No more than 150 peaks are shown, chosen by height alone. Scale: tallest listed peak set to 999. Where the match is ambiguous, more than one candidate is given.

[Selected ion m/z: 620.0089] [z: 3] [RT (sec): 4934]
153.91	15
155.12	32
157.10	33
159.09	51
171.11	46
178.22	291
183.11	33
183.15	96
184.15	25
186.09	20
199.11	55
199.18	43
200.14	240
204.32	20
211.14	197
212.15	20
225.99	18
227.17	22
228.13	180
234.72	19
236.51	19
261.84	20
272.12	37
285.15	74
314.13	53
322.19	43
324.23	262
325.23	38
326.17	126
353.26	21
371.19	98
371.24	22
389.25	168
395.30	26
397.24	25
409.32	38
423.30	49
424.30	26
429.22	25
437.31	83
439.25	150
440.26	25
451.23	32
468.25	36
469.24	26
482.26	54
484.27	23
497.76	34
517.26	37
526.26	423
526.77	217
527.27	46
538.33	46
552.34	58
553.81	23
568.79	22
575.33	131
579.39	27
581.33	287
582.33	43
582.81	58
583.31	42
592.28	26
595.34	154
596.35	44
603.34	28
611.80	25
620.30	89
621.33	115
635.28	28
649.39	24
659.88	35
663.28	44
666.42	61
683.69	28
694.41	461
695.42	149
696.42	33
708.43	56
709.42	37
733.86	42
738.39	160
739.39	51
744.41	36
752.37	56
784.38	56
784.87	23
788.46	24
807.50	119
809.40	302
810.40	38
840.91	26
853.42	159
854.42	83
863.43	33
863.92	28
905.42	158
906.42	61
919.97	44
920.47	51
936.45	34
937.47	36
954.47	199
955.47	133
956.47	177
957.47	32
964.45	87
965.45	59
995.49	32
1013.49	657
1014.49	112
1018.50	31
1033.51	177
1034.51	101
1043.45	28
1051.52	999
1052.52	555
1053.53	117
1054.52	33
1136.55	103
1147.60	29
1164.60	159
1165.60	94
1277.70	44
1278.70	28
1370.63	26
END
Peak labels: 389.25 (y_2 +K(gg)K); 575.33 (y_3 +W); 738.39 (y_4 +Y); 853.42 (y_5 +D); 954.47 (y_6 +T); 1051.52 (y_7 +P); 526.26 (y_7²⁺); 1164.60 (y_8 +I); 582.81 (y_8²⁺); 1277.70 (y_9 +I); 744.41 (y_11²⁺ +PL); 157.10 (b_2 +VG); 371.19 (b_4 +VD); 468.25 (b_5 +P); 581.33 (b_6 +L); 694.41 (b_7 +I); 807.50 (b_8 +I); 371.24 (y_2-H2O); 936.45 (y_6-H2O); 1033.51 (y_7-H2O); 517.26 (y_7-H2O²⁺); 666.42 (a_7); 171.11 (int(PT-CO)); 183.15 (int(PL-CO)); 199.11 (int(PT)); 199.18 (int(LI-CO)); 211.14 (int(PL)); 227.17 (int(LI)); 272.12 (int(GVD)); 314.13 (int(PTD)); 324.23 (int(PLI)); 326.17 (int(DPL)); 437.31 (int(PLII)); 439.25 (int(DPLI)); 663.28 (int(PTDYW)); 905.42 (int(PTDYWK(gg))); 159.09 (imm(W)); 184.15 (int(PL-CO) 13C); 212.15 (int(PL) 13C); 325.23 (int(PLI) 13C); 440.26 (int(DPLI) 13C); 526.77 (y_7²⁺ 13C); 527.27 (y_7²⁺ 13C2); 582.33 (b_6 13C); 583.31 (y_8²⁺ 13C); 695.42 (b_7 13C); 696.42 (b_7 13C2); 739.39 (y_4 13C); 854.42 (y_5 13C); 906.42 (int(PTDYWK(gg)) 13C); 955.47 (y_6 13C); 1034.51 (y_7-H2O 13C); 1052.52 (y_7 13C); 1053.53 (y_7 13C2); 1054.52 (y_7 13C3); 1165.60 (y_8 13C); 1278.70 (y_9 13C)
Potential peptides:
- VGVDPLIIPTDYWK(gg)K (85%)
- VGVDPLIIPTDYWKK(gg) (10%)
Positional isomers that this scan does not fully resolve.
Modified residues: a diglycine remnant of ubiquitin on K14
Calculated monoisotopic mass: 1857.0036 Da
Matched intensity: 62%
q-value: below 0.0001
Source protein: Xaa-Pro aminopeptidase 1 (XPNPEP1, Q9NQW7)
Further peaks fit a co-eluting peptide: NLGFGMGIEFR (2+, m/z 620.81): 228.13 (b_2); 285.15 (b_3); 322.19 (y_2); 451.23 (y_3); 621.33 (y_5); 752.37 (y_6); 809.40 (y_7); 956.47 (y_8); 1013.49 (y_9)

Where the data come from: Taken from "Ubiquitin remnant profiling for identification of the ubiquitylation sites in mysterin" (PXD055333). The sample originates from Homo sapiens. Sample details: strain: HEK293T; material: cells; genotype: mysterin RING finger mutant (H4014N) overexpression; extract: K-ε-GG ubiquitin remnant peptide enrichment. The peptides come from proteins digested with trypsin. Instrument and fragmentation method: Orbitrap Fusion Lumos, HCD.